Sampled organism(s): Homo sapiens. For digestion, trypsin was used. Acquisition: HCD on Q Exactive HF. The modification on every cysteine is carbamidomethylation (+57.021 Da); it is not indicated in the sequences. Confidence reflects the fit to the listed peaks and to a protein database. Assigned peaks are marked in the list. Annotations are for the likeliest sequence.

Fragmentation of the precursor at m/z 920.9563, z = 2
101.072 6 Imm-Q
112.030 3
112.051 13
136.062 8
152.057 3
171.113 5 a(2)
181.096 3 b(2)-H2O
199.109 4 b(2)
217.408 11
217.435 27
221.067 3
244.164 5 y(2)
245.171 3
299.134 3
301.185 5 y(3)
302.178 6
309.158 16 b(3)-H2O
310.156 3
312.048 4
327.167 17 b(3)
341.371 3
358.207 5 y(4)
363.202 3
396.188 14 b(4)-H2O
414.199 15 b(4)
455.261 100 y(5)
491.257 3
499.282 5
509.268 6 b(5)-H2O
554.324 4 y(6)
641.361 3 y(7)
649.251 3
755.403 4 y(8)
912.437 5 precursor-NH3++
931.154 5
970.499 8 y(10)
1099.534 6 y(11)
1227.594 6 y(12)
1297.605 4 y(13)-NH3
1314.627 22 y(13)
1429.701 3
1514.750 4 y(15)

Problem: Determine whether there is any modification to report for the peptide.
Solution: None.

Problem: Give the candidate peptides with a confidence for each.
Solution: PTQSISQENTNSVPGGPK 99%